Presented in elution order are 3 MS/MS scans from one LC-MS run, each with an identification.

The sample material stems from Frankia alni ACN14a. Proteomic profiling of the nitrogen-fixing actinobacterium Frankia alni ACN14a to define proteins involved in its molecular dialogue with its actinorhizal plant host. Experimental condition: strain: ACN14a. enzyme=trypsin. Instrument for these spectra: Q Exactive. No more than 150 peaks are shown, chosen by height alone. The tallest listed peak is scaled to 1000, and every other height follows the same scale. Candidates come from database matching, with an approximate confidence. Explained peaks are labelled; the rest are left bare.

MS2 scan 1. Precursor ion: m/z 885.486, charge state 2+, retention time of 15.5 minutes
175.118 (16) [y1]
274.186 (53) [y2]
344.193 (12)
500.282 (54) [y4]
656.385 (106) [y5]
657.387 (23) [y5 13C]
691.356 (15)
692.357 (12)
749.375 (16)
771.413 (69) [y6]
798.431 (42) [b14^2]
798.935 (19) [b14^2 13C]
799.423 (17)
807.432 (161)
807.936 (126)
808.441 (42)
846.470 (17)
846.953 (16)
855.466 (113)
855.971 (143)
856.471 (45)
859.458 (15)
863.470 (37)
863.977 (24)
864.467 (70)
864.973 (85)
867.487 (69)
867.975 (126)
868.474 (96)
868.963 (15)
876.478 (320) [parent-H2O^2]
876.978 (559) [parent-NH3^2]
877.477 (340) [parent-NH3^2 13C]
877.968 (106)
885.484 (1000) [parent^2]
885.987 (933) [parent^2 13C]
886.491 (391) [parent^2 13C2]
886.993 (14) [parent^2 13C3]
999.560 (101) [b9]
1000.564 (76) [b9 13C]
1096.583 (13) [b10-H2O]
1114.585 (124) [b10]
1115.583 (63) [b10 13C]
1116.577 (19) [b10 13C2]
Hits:
1. KINATTVRDDRPEVR (strong, 90%)
Protein match: Large ribosomal subunit protein uL30 (rpmD, Q0RRQ3)

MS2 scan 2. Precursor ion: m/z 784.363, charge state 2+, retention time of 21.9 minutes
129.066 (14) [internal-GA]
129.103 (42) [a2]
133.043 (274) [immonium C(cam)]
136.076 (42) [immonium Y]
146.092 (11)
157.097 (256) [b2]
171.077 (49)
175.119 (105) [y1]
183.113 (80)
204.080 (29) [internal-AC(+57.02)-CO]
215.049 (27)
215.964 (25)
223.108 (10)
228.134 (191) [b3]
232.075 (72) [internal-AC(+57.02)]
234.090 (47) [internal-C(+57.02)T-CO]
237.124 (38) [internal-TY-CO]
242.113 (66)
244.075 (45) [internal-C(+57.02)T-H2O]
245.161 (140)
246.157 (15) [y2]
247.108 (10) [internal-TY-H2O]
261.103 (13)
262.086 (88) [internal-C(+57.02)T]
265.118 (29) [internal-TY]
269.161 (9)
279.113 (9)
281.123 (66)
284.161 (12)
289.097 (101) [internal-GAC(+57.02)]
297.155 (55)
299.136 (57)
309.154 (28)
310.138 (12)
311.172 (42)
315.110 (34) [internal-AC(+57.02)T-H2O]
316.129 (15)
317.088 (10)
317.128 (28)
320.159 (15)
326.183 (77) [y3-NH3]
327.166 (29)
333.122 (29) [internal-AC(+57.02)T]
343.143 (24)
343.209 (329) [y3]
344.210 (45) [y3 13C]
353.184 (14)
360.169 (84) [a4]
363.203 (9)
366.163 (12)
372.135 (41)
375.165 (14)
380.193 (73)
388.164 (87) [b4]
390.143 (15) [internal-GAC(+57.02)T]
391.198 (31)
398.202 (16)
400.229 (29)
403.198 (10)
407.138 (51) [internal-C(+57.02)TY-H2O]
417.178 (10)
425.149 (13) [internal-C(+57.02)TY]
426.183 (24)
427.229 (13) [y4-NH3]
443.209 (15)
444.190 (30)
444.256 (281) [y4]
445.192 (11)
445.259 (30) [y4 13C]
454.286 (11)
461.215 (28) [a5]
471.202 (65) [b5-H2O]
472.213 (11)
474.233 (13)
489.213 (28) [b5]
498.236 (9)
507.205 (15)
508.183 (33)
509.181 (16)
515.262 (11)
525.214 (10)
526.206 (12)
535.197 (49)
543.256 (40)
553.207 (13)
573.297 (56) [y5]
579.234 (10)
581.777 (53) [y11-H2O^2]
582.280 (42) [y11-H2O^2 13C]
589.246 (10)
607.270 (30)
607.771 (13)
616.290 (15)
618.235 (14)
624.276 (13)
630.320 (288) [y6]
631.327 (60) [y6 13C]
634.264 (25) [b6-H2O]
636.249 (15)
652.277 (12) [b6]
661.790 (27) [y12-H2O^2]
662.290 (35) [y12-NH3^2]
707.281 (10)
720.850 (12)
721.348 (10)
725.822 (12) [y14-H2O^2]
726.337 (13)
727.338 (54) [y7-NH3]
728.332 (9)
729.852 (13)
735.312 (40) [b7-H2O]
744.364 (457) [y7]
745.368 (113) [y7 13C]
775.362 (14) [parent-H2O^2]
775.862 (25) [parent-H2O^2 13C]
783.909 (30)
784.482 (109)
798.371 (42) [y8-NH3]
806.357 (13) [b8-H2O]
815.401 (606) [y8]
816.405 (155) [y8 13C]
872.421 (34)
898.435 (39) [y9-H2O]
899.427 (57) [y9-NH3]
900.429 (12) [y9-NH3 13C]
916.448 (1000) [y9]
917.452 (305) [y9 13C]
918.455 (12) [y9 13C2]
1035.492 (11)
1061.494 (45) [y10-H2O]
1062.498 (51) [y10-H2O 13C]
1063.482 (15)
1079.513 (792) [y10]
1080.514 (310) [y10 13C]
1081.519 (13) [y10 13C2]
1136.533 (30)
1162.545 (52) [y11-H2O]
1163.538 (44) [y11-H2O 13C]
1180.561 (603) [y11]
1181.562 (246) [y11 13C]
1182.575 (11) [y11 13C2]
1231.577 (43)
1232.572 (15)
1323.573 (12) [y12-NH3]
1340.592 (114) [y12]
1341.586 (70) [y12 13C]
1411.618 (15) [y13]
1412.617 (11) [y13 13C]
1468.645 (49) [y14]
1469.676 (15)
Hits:
1. VGAC(+57.02)TYTANGETPAR (very strong, 99%)
Protein match: Peptidyl-prolyl cis-trans isomerase B (PPIase B) (Rotamase B) (FRAAL2152, Q0RNT5)

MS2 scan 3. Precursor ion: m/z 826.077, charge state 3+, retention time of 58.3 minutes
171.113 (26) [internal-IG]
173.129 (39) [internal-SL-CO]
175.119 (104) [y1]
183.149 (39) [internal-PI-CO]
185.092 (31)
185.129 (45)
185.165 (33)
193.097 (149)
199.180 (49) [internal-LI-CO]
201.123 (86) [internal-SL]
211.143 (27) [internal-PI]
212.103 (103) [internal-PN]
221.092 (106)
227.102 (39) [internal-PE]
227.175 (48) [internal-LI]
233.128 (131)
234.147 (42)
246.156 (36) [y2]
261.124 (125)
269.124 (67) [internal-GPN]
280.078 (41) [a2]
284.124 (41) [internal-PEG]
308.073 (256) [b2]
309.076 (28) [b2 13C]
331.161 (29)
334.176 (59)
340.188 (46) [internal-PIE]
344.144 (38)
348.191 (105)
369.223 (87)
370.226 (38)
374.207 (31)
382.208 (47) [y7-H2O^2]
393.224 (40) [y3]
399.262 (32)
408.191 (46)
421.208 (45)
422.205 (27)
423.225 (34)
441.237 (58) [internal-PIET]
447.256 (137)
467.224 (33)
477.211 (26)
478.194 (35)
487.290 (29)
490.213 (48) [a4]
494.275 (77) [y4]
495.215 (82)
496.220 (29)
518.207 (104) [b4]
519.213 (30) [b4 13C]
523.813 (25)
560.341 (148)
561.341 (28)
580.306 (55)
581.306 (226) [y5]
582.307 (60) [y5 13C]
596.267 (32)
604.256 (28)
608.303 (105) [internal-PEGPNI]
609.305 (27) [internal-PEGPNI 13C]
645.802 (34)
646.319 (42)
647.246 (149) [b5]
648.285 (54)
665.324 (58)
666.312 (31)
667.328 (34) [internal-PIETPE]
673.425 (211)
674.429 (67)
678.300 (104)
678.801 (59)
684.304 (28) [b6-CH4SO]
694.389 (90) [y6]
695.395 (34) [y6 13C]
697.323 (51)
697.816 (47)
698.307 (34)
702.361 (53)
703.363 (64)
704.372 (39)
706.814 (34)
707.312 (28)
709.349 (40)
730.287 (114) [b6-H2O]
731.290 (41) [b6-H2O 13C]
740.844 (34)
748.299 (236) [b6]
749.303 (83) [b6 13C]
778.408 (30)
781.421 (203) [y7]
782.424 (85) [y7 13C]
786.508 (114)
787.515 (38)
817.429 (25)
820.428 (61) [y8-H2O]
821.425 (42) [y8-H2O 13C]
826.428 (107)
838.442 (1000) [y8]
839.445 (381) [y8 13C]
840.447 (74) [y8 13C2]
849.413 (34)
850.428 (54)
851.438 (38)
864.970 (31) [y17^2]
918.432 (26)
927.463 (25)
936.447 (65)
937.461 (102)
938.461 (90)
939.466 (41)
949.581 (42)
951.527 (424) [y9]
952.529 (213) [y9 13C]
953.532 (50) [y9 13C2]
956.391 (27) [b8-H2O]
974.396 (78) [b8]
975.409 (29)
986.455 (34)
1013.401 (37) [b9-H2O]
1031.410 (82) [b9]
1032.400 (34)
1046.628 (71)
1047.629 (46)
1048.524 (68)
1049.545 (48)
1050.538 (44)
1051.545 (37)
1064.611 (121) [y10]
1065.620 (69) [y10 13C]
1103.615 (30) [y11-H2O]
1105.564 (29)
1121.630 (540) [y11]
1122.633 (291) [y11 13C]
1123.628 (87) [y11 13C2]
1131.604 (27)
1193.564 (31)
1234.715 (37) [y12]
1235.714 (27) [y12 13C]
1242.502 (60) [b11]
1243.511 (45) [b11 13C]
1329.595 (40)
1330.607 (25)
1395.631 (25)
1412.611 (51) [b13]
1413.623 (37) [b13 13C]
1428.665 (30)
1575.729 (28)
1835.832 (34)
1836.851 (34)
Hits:
1. M(+15.99)C(+57.02)PIETPEGPNIGLIGSLSTFAR (very strong, 99%)
Protein match: DNA-directed RNA polymerase subunit beta (rpoB, Q0RRT0)
Looks chimeric with: LALTPVGVDQAGTEAISFGFEPRP [z=3] - b2 185.129, y3 369.223, b4 399.262, y6 702.361, y9 1049.545